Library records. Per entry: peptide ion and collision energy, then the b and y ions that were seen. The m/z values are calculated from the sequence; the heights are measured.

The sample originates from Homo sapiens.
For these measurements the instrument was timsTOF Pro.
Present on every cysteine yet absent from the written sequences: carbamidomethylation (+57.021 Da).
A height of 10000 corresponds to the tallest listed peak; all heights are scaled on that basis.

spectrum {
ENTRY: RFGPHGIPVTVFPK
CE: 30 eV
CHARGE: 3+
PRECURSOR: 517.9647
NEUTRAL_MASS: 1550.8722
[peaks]
244.166 | 4541 <y2>
298.159 | 4756 <b5(2+)>
326.669 | 10000 <b6(2+)>
361.198 | 3298 <b3>
383.211 | 4487 <b7(2+)>
391.234 | 5674 <y3>
394.239 | 5620 <y7(2+)>
458.251 | 6323 <b4>
481.272 | 4812 <b9(2+)>
595.310 | 1676 <b5>
652.331 | 2271 <b6>
690.419 | 1621 <y6>
765.415 | 811 <b7>
787.471 | 1946 <y7>
1062.584 | 3242 <b10>
}

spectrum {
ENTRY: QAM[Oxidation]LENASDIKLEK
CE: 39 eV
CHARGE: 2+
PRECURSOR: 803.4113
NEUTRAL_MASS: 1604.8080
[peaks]
276.155 | 2874 <y2>
347.138 | 5371 <b3>
389.239 | 3137 <y3>
460.222 | 3618 <b4>
517.334 | 5796 <y4>
589.265 | 3245 <b5>
630.419 | 10000 <y5>
703.308 | 2446 <b6>
745.445 | 2074 <y6>
832.477 | 1489 <y7>
861.377 | 2394 <b8>
903.515 | 3086 <y8>
1017.557 | 4309 <y9>
1089.488 | 2874 <b10>
1146.600 | 3086 <y10>
1217.583 | 4097 <b11>
1259.684 | 2446 <y11>
1330.667 | 1170 <b12>
}

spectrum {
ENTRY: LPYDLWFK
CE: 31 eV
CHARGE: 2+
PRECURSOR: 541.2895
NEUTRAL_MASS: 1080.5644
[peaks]
294.181 | 4866 <y2>
480.261 | 10000 <y3>
489.234 | 6665 <b4>
593.345 | 7930 <y4>
708.372 | 6309 <y5>
871.435 | 4414 <y6>
968.488 | 3784 <y7>
}

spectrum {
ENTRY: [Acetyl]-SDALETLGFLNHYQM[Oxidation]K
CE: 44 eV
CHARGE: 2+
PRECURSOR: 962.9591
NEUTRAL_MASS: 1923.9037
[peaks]
245.077 | 4824 <b2>
294.148 | 3245 <y2>
316.114 | 9209 <b3>
422.207 | 9473 <y3>
429.198 | 9648 <b4>
558.241 | 10000 <b5>
585.270 | 5527 <y4>
659.288 | 5879 <b6>
722.329 | 6143 <y5>
772.372 | 4385 <b7>
829.394 | 8857 <b8>
836.372 | 7544 <y6>
949.456 | 6489 <y7>
976.462 | 2192 <b9>
1089.546 | 7192 <b10>
1096.524 | 2280 <y8>
1153.546 | 4736 <y9>
1203.589 | 1930 <b11>
1266.630 | 877 <y10>
1367.678 | 3772 <y11>
1496.720 | 965 <y12>
1609.804 | 877 <y13>
}

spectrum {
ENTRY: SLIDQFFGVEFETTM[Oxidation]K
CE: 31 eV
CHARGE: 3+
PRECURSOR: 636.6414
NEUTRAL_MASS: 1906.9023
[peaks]
314.207 | 3835 <b3>
395.196 | 6440 <y3>
429.234 | 9590 <b4>
496.244 | 8218 <y4>
557.293 | 10000 <b5>
625.286 | 7944 <y5>
704.361 | 7944 <b6>
772.355 | 6851 <y6>
851.430 | 1370 <b7>
901.397 | 8491 <y7>
908.451 | 3152 <b8>
1000.466 | 4109 <y8>
1057.487 | 8081 <y9>
1136.562 | 3013 <b10>
}

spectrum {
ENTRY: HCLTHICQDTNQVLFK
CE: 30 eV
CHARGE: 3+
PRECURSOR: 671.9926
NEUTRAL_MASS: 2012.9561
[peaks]
294.181 | 6313 <y2>
298.097 | 8086 <b2>
325.147 | 4546 <b5(2+)>
381.689 | 6602 <b6(2+)>
407.265 | 4451 <y3>
411.181 | 3015 <b3>
461.705 | 3350 <b7(2+)>
506.334 | 2249 <y4>
512.229 | 4690 <b4>
525.734 | 4163 <b8(2+)>
583.247 | 5981 <b9(2+)>
626.803 | 2488 <y10(2+)>
633.771 | 3062 <b10(2+)>
634.392 | 1244 <y5>
649.287 | 10000 <b5>
683.345 | 2727 <y11(2+)>
690.793 | 4163 <b11(2+)>
748.435 | 1196 <y6>
751.875 | 1866 <y12(2+)>
754.822 | 8755 <b12(2+)>
762.372 | 4546 <b6>
802.398 | 2632 <y13(2+)>
804.356 | 2678 <b13(2+)>
849.483 | 3540 <y7>
858.941 | 2537 <y14(2+)>
860.898 | 7031 <b14(2+)>
922.402 | 2776 <b7>
934.433 | 2537 <b15(2+)>
938.956 | 2537 <y15(2+)>
964.510 | 3301 <y8>
1092.568 | 3828 <y9>
1165.488 | 3396 <b9>
1252.599 | 3445 <y10>
1266.535 | 1053 <b10>
1365.683 | 1866 <y11>
1380.578 | 1053 <b11>
}